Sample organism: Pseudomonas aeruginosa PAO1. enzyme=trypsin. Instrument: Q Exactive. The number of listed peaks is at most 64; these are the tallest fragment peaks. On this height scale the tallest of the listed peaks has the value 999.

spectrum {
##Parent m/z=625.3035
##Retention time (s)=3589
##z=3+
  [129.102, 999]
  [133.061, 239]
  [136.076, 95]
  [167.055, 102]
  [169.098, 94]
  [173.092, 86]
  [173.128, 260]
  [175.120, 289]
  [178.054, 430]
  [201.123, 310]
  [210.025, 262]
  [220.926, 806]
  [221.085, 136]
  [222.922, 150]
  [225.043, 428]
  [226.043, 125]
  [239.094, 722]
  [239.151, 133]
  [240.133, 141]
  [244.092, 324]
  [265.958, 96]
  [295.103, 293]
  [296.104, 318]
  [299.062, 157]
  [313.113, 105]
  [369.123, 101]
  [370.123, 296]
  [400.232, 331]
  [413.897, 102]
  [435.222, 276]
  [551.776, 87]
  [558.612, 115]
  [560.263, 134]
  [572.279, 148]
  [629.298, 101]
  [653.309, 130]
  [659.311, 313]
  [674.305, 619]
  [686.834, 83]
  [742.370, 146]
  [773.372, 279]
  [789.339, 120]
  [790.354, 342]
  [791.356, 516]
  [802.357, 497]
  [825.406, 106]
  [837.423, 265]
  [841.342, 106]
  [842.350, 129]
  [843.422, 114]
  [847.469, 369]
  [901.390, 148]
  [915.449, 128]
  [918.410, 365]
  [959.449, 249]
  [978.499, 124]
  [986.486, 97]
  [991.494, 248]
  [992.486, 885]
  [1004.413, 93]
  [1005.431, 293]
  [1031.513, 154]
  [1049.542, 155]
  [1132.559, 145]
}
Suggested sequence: AEKGENITIQMSHGGSSK (confidence 90%)
Theoretical neutral mass: 1872.9000 Da
Precursor mass error: -6.0 ppm
Intensity explained: 26%
Backbone bonds with an ion: 10 of 17
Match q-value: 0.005
Source protein: Thiosulfate-binding protein (cysP, Q9I3L9)
Location: 51-68
Organism: Pseudomonas aeruginosa
Interpreted peaks: 129.10 (y(1)-H2O), 173.09 (a(2)), 435.22 (y(5)), 558.61 (y(16) 3+), 572.28 (y(6)), 629.30 (b(6)), 659.31 (y(7)), 742.37 (b(7)), 773.37 (y(15) 2+), 790.35 (y(8)), 825.41 (b(8)-H2O), 837.42 (y(16) 2+), 843.42 (b(8)), 901.39 (y(9)-NH3), 918.41 (y(9)), 1031.51 (y(10)), 1132.56 (y(11))